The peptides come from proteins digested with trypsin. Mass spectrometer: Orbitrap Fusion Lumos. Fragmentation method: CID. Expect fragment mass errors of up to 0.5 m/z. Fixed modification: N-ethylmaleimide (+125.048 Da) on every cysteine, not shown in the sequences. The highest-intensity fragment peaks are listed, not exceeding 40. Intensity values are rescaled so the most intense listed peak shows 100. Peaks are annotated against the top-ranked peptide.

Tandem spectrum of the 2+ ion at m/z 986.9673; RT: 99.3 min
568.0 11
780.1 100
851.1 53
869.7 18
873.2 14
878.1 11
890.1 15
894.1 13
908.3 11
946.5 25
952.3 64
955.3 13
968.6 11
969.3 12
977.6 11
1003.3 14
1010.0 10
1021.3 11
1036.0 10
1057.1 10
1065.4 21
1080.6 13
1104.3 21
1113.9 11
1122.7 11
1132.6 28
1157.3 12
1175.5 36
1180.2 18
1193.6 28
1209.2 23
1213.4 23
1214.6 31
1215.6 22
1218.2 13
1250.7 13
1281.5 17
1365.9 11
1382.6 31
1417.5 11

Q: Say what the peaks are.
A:
y4 568.0
y6 +PD 780.1
y7 +A 851.1
y8 +T 952.3
y9 +I 1065.4
y10 +D 1180.2
y11 +T 1281.5
y12 +T 1382.6
b8 908.3
b9 +I 1021.3
b10 +T 1122.7
b11 +A 1193.6
b9-H2O 1003.3
b11-H2O 1175.5

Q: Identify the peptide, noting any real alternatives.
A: FSWGLTTDITAPDYETR
Estimated confidence: 99%

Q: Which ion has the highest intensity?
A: m/z 780.1 is assigned as y6, that is, the last 6 residues (PDYETR), charge 1+.

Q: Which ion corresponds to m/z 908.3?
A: m/z 908.3 = b8; the first 8 residues (FSWGLTTD), charge 1+.

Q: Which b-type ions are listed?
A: b8, b9, b10 and b11.